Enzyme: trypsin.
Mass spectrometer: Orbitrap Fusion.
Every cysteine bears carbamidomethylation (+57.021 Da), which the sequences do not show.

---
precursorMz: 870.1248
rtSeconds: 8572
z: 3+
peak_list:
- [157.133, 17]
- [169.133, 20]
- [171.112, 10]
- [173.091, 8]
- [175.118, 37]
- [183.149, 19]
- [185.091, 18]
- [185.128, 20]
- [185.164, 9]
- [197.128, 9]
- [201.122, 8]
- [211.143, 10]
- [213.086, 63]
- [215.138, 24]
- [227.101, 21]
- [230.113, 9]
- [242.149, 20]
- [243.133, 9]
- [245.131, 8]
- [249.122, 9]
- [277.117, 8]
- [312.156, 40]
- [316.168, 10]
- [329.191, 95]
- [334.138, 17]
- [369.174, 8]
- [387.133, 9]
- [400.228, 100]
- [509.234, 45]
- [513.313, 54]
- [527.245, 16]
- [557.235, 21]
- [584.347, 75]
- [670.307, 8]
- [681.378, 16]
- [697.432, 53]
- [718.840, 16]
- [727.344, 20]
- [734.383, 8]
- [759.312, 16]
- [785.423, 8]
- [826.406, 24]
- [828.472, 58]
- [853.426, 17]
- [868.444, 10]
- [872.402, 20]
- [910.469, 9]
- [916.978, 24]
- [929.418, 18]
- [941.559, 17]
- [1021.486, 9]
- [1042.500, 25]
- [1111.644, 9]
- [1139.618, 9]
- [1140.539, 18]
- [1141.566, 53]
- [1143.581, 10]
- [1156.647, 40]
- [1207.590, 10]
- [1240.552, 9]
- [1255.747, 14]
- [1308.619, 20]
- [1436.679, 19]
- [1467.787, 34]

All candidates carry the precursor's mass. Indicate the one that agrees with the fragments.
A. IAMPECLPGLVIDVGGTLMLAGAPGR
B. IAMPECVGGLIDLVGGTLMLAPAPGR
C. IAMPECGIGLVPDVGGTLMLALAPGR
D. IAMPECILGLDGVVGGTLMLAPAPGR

Answer: C
The b and y ions that match come to 5 for A, 7 for B, 17 for C and 5 for D.

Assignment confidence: 0.99
Annotated peaks:
mz,ion
400.228,y4
329.191,y3
584.347,y6
213.086,PD internal
828.472,y8
513.313,y5
697.432,y7
1141.566,b11
1156.647,y12
312.156,VPD internal
175.118,y1
1467.787,y15
1042.500,b10
215.138,TL internal
557.235,PECGI internal
227.101,PE internal
169.133,VP-CO internal
185.128,b2
872.402,b8
929.418,b9
185.091,PD-CO internal
157.133,a2
941.559,y9
759.312,b7
527.245,PDVGGT internal
171.112,GI internal
316.168,b3
1139.618,y12-NH3
197.128,VP internal
387.133,PEC internal
369.174,PDVG internal
245.131,LM internal